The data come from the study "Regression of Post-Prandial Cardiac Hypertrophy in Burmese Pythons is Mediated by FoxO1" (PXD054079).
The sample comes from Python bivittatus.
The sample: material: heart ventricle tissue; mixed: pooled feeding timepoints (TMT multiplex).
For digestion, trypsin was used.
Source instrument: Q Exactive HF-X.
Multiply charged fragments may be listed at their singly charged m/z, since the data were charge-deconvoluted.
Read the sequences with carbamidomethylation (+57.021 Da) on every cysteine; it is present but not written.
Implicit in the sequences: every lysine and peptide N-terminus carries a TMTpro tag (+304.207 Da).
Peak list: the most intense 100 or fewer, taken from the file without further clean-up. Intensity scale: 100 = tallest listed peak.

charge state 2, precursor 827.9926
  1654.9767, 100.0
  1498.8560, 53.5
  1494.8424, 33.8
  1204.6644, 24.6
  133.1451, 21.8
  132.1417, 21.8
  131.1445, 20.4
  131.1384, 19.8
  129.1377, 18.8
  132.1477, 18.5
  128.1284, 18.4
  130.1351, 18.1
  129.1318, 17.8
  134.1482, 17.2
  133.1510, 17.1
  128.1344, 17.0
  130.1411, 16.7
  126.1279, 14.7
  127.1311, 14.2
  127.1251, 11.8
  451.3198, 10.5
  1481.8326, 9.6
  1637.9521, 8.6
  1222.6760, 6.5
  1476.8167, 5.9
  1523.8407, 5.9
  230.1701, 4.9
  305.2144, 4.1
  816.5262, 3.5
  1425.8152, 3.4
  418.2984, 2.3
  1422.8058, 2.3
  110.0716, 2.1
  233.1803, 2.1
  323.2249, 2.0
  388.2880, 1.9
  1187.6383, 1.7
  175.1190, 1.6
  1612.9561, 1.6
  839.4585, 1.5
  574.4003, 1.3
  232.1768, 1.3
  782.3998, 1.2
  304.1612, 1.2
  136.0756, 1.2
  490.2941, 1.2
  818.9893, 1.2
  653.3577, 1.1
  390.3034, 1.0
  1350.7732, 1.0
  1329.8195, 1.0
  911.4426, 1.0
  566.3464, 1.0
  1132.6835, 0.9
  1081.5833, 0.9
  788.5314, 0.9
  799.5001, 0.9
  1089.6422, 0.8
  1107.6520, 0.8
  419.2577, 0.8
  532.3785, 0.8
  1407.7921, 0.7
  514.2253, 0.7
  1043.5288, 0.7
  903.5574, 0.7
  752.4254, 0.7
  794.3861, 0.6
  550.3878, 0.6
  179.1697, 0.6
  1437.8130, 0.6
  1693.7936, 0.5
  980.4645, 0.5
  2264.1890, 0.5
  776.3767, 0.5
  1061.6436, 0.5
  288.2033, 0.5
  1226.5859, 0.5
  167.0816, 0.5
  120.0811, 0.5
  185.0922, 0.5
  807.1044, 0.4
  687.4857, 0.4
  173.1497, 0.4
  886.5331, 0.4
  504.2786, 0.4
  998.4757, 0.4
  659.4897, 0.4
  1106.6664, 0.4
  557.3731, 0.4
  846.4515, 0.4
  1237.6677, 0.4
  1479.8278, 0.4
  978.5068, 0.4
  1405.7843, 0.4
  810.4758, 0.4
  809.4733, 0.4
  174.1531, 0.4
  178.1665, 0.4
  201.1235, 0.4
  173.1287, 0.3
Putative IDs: {"LRLESWDK": "firm, 98%"}
Precursor error: +0.4 ppm | Explained intensity: 72% | Cleavages seen: 7 of 7 | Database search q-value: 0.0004 | Protein's organism: Python bivittatus | Stretches of unproven order: none
Annotated peaks: 126.13 = reporter ion | 127.13 = reporter ion | 127.13 = reporter ion | 128.13 = reporter ion | 128.13 = reporter ion | 129.13 = reporter ion | 129.14 = reporter ion | 130.14 = reporter ion | 130.14 = reporter ion | 131.14 = reporter ion | 131.14 = reporter ion | 132.14 = reporter ion | 132.15 = reporter ion | 133.15 = reporter ion | 133.15 = reporter ion | 134.15 = reporter ion | 305.21 = tag ion | 390.30 = a1 | 418.30 = b1 | 451.32 = y1 | 557.37 = b2-NH3 | 566.35 = y2 | 574.40 = b2 | 659.49 = a3 | 687.49 = b3 | 752.43 = y3 | 788.53 = a4 | 799.50 = b4-NH3 | 816.53 = b4 | 818.99 = parent-H2O++ | 839.46 = y4 | 886.53 = b5-NH3 | 903.56 = b5 | 1061.64 = a6 | 1081.58 = y6 | 1089.64 = b6 | 1187.64 = b7-NH3 | 1204.66 = b7 | 1654.98 = parent